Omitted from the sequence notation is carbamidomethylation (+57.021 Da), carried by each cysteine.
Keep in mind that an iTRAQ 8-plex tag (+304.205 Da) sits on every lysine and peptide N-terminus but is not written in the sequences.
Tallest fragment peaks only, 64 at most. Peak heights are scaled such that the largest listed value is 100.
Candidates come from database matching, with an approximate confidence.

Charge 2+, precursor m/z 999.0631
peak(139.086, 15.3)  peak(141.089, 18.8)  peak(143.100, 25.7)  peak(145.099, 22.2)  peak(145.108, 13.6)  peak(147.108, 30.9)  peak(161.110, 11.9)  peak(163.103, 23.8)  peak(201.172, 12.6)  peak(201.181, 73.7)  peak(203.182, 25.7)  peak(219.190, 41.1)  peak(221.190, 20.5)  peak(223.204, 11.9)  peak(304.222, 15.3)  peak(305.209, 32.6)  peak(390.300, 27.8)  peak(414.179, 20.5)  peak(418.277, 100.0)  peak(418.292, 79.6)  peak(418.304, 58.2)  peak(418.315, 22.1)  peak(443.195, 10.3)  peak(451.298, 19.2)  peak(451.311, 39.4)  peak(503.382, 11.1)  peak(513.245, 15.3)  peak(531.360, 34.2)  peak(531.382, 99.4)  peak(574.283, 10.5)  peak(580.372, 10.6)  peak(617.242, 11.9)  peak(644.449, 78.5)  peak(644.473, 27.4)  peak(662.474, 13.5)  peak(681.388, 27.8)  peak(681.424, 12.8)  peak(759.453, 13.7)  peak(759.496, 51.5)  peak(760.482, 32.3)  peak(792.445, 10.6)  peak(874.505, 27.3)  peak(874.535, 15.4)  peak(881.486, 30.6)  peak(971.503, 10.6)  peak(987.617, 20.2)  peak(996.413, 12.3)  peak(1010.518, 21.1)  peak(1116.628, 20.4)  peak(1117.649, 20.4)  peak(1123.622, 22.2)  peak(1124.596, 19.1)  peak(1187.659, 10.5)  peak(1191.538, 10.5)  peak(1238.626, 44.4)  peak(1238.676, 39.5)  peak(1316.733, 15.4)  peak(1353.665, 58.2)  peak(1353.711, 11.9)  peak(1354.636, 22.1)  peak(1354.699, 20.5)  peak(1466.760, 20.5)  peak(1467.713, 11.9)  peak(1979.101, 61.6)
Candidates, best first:
- LLLN(+0.98)DLEAETEK, 0.99
Modified residues: deamidation on N4
Chemical formula: C74[13C]14H149N19[15N]2O30
Matched intensity: 36%
Bond coverage: 11 of 11
Precursor neutral mass: 1996.112 Da
Ions assigned:
a1 390.300
b1 418.292
y1 451.311
a2 503.382
b2 531.382
y2 580.372
b3 644.473
b4 759.496
y4-18 792.445
b5 874.505
y5 881.486
b6 987.617
y6 1010.518
b7 1116.628
y7 1123.622
b8 1187.659
y8 1238.626
b9 1316.733
y9 1353.665
y10 1466.760

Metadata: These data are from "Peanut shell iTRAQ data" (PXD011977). The sample material stems from Arachis hypogaea. Experimental condition: run type: fraction series; material: shell; extract: high-pH reversed-phase peptide fraction; itraq channels: mixed treatment conditions. Proteins were proteolysed with trypsin. Mass spectrometer: TripleTOF 5600.